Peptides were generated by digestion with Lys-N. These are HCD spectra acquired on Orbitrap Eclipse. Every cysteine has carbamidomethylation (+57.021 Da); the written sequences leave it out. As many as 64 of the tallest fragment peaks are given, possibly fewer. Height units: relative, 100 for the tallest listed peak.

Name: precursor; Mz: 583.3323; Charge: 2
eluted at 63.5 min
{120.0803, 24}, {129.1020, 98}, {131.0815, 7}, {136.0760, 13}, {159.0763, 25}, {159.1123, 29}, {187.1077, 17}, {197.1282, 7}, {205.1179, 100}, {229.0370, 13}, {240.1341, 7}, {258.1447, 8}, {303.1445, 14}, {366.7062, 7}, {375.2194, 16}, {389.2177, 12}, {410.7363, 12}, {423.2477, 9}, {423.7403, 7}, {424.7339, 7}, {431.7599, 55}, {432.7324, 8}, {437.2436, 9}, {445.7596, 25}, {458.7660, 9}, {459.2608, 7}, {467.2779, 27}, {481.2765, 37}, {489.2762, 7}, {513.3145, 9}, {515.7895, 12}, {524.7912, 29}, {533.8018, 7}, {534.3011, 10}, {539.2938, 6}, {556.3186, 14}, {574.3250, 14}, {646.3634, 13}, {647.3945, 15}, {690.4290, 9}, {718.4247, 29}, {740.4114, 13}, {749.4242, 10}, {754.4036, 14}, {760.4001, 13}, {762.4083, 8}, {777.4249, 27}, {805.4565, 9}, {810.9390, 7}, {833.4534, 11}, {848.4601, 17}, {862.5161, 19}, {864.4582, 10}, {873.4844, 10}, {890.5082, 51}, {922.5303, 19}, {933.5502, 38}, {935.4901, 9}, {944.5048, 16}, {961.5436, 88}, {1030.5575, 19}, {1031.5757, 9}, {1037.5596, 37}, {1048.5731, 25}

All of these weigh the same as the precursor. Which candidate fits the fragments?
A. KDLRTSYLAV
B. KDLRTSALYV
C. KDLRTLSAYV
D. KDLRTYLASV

Candidate D, KDLRTYLASV.

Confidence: very high
Ion assignments: 131.0815 = int AS-28; 136.0760 = imm. Y; 159.0763 = int AS; 187.1077 = y2-18; 205.1179 = y2; 258.1447 = y3-18; 389.2177 = b6(2+); 437.2436 = b7-17(2+); 445.7596 = b7(2+); 481.2765 = b8(2+); 513.3145 = b4; 515.7895 = b9-18(2+); 524.7912 = b9(2+); 534.3011 = int LRTY; 574.3250 = precursor-18(2+); 749.4242 = a6; 760.4001 = b6-17; 777.4249 = b6; 862.5161 = a7; 873.4844 = b7-17; 890.5082 = b7; 922.5303 = y8; 933.5502 = a8; 961.5436 = b8; 1030.5575 = b9-18; 1037.5596 = y9; 1048.5731 = b9